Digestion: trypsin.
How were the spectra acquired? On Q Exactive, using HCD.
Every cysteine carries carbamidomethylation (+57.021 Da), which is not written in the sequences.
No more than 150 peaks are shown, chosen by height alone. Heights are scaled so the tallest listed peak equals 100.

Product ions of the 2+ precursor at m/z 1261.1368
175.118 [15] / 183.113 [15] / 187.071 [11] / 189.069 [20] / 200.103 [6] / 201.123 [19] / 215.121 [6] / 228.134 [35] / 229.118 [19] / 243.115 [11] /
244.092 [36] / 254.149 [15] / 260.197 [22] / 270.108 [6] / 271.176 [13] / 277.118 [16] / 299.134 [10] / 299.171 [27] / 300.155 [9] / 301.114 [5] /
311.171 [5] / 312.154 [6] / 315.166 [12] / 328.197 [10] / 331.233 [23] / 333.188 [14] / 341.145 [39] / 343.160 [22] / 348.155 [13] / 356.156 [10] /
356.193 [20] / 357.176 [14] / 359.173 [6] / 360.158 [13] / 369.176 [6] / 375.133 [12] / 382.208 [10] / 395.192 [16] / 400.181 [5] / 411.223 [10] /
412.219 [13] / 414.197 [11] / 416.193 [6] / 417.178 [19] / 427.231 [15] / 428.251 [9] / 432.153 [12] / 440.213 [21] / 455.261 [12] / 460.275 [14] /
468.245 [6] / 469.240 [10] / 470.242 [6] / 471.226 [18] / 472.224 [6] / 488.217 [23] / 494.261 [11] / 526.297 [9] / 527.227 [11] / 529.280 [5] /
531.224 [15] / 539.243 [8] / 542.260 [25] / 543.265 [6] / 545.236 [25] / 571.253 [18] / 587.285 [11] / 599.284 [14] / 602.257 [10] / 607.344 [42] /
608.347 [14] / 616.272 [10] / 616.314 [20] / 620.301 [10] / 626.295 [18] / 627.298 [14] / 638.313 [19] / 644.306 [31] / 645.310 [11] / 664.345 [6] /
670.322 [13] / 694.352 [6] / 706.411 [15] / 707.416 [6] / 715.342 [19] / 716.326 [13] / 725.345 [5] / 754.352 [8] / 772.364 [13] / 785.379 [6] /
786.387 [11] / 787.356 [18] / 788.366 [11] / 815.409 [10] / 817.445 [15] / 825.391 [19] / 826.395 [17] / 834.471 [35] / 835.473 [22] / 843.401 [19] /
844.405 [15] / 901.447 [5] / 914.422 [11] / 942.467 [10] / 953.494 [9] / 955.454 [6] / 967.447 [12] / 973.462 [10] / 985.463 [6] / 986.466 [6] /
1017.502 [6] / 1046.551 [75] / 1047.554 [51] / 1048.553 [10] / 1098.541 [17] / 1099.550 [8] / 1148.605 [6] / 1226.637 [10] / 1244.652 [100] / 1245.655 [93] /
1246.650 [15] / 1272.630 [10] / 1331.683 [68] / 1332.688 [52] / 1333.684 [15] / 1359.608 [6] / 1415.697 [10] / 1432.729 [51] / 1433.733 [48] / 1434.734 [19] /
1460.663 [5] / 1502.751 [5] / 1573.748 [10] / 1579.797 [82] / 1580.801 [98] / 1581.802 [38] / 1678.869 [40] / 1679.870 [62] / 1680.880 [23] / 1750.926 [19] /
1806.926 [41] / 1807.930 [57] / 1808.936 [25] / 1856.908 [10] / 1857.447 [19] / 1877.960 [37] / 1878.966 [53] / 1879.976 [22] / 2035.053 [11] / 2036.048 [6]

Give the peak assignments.
1244.652 [y11+], 1580.801 [y14+ 13C], 1245.655 [y11+ 13C], 1579.797 [y14+], 1046.551 [y9+], 1331.683 [y12+], 1679.870 [y15+ 13C], 1807.930 [y17+ 13C], 1878.966 [y18+ 13C], 1332.688 [y12+ 13C], 1432.729 [y13+], 1047.554 [y9+ 13C], 1433.733 [y13+ 13C], 607.344 [y5+], 1806.926 [y17+], 1678.869 [y15+], 341.145 [internal-PDQ], 1581.802 [y14+ 13C2], 1877.960 [y18+], 244.092 [internal-DQ], 834.471 [y7+], 228.134 [internal-QV], 644.306 [b7+], 299.171 [internal-AGVA], 545.236 [b6+], 1808.936 [y17+ 13C2], 331.233 [y3+], 1680.880 [y15+ 13C2], 488.217 [b5+], 1879.976 [y18+ 13C2], 835.473 [y7+ 13C], 343.160 [internal-DQV], 260.197 [y2+], 440.213 [internal-PDQV], 189.069 [b2+], 616.314 [a7+], 229.118 [internal-LD], 638.313 [internal-PTPDQV], 825.391 [b10-H2O+], 201.123 [internal-LD-CO], 715.342 [b8+], 1434.734 [y13+ 13C2], 843.401 [b10+], 417.178 [b4+], 626.295 [b7-H2O+], 826.395 [b10-H2O+ 13C], 277.118 [internal-FE], 706.411 [y6+], 1246.650 [y11+ 13C2], 844.405 [b10+ 13C], 1333.684 [y12+ 13C2], 817.445 [y7-NH3+], 357.176 [internal-LDAG], 608.347 [y5+ 13C], 460.275 [y4+], 627.298 [b7-H2O+ 13C], 772.364 [b9+], 716.326 [internal-PDQVFE], 360.158 [internal-MLD], 348.155 [internal-FEA], 527.227 [b6-H2O+], 645.310 [b7+ 13C], 587.285 [internal-PDQVF], 187.071 [internal-DA], 1048.553 [y9+ 13C2], 942.467 [b11+], 1415.697 [y13-NH3+], 815.409 [a10+], 1226.637 [y11-H2O+], 300.155 [internal-LDA], 754.352 [b9-H2O+], 539.243 [internal-PTPDQ], 200.103 [internal-AGA], 707.416 [y6+ 13C]

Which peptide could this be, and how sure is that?
GMLDAGVAGAVFTSPTPDQVFEAIK 99%

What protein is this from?
phosphoenolpyruvate--glycerone phosphotransferase (dhaK, F4LVR8, Tepidanaerobacter acetatoxydans), residues 68 to 92.